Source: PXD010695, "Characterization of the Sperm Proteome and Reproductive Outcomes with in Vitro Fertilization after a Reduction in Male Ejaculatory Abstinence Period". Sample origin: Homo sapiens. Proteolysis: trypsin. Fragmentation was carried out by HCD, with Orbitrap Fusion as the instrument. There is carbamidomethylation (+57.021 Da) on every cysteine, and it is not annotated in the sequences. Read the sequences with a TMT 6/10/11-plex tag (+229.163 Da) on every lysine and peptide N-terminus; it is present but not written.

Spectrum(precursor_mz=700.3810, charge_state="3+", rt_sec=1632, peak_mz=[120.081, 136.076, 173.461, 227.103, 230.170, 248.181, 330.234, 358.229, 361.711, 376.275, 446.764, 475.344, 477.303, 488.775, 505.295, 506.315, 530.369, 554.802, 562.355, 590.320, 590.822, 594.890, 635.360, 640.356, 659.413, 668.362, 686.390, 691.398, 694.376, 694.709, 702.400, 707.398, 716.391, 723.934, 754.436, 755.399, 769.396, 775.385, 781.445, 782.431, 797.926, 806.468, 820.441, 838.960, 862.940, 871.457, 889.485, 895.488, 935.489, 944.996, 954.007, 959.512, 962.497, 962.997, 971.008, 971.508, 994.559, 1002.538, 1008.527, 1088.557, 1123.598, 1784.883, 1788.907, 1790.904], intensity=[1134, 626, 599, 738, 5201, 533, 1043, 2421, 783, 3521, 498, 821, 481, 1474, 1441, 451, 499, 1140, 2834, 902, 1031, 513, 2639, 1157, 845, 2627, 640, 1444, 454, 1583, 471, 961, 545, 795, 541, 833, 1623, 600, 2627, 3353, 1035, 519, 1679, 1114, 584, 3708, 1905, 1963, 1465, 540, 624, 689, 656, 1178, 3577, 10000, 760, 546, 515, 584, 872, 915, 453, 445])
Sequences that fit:
- QFYINVEREEWK, probability 0.99
Elemental formula: C92[13C]8H149N21[15N]2O26
Calculated monoisotopic mass: 2098.1253 Da
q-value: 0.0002
Residues whose order the peaks leave open: none
Fragment ions: 376.28 -> y1 +K; 562.36 -> y2 +W; 691.40 -> y3 +E; 820.44 -> y4 +E; 488.78 -> y5++ +R; 716.39 -> y9++; 797.93 -> y10++ +Y; 871.46 -> y11++ +F; 358.23 -> b1 +Q; 505.30 -> b2 +F; 668.36 -> b3 +Y; 781.45 -> b4 +I; 895.49 -> b5 +N; 994.56 -> b6 +V; 1123.60 -> b7 +E; 640.36 -> b8++ +R; 769.40 -> b10++ +EE; 959.51 -> y5-NH3; 1088.56 -> y6-NH3; 862.94 -> y11-NH3++; 330.23 -> a1; 477.30 -> a2; 694.38 -> precursor-H2O+++; 694.71 -> precursor-NH3+++; 120.08 -> F immonium; 136.08 -> Y immonium; 230.17 -> whole tag